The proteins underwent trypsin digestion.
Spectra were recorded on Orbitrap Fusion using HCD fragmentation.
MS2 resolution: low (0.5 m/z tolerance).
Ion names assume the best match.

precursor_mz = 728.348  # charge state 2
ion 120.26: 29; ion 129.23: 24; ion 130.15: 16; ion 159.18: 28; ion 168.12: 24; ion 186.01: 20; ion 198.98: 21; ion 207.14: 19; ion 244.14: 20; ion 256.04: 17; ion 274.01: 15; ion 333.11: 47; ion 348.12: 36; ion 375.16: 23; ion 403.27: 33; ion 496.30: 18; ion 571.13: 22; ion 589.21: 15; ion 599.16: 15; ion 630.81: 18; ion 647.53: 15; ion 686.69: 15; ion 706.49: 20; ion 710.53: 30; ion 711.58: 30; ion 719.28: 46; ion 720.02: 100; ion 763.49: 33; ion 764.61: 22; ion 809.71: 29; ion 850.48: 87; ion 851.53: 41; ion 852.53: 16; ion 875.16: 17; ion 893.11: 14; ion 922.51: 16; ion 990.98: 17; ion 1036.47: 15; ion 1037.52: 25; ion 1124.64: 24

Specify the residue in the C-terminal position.
Lysine, K.

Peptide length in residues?
Its length is 14 residues.

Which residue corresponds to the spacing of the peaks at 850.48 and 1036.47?
Spacing 185.99 -> tryptophan (W), residue mass 186.08.

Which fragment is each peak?
y3 348.12 | y7 706.49 | y8 763.49 | y9 850.48 | y10 1036.47 | b2 186.01 | b3 333.11 | y1-18 129.23 | b2-18 168.12 | b4-17 403.27 | b5-17 589.21 | prec-18^2+ 719.28 | immonium F 120.26 | immonium W 159.18 | y9 13C 851.53

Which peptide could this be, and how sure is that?
QGFSWSGSATVNSK
Estimated probability: 99%

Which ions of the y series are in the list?
y3, y7, y8, y9 and y10.